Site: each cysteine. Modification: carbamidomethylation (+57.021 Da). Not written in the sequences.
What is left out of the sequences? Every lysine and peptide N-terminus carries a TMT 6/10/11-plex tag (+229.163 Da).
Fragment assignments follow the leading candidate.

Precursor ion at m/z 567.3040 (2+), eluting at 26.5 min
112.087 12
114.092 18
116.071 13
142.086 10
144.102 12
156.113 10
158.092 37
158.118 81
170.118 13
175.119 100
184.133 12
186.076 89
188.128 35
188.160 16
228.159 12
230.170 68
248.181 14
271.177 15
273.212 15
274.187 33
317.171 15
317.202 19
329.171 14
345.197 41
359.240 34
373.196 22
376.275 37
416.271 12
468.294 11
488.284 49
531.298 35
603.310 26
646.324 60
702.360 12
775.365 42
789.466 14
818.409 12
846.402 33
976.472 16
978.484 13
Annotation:
175.119 y1
359.240 y3
488.284 y4
603.310 y5
317.202 b1
416.271 b2
531.298 b3
646.324 b4
775.365 b5
846.402 b6
158.092 y1-NH3
271.177 y2-NH3
818.409 a6
112.087 imm. R-NH3
230.170 intact tag
Possible peptides:
1. SVDDEALR (99%)
Modified residues: only the fixed ones | Elemental formula: C44[13C]4H81N12[15N]O18 | Precursor error: +0.7 ppm | Explained intensity: 49% | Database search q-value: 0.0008 | From protein: Myotubularin-related protein 9 (Mtmr9, Q9Z2D0) | Protein positions: 167-174 | Taxon: Mus musculus | Order not shown by the fragments: none

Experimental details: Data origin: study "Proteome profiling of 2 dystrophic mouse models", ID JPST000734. Sample source (organism): Mus musculus. The sample: strain: C57BL/6 background; material: tibialis anterior muscle; health: mixed: healthy and Duchenne muscular dystrophy models; multiplexed genotypes: wild type, mdx, mdx52 (3 mice each); fraction: IEF fraction 13. Digestion enzyme: trypsin. Instrument: Q Exactive; fragmentation: HCD.